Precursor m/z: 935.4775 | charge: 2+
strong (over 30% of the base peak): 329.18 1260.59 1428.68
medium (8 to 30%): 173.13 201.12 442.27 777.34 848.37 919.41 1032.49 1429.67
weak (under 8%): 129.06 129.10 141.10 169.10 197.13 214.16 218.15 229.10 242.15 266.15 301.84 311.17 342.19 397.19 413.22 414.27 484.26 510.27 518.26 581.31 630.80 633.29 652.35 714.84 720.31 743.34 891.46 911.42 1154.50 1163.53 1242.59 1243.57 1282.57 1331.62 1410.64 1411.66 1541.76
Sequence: SLQIPAPMLAAGSDNEQK - 99%
PTMs: none; Elemental formula: C79H132N22O28S; Precursor mass error: +5.5 ppm; Cleavages seen: 13 of 17; Protein: Uncharacterized protein (SMACR_03665, A0A8S8ZZV3); Location: 587-604; Observed mass: 1868.940 Da; Stretches of unproven order: S1-L2, N15-K18
Ion assignments:
y14	1428.68
b3	329.18
y12	1260.59
b2	201.12
y9	919.41
y8	848.37
a2	173.13
y7	777.34
y10	1032.49
b4	442.27
y13	1331.62
y15	1541.76
y12++	630.80
int. LQ-CO	214.16
y14-NH3	1411.66
int. LQ	242.15
y4	518.26
int. PAPMLA	581.31
int. PAPML	510.27
y6	720.31
a4	414.27
y12-NH3	1243.57
y14++	714.84
int. PML	342.19
int. APML	413.22
int. PA	169.10
int. PAPM	397.19
int. PM	229.10
b3-H2O	311.17
y12-H2O	1242.59
y11	1163.53
int. PMLAA	484.26
int. PA-CO	141.10
y1-H2O	129.10
y5	633.29
int. PAP	266.15

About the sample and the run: Organism of origin: Sordaria macrospora. Sample details: strain: R19027 (wild type); genotype: wild type; genome: PRJNA391581; material: mycelium; time: 7 days; medium: BMM liquid medium; method: trypsin digestion, pH 8. Digestion enzyme: trypsin.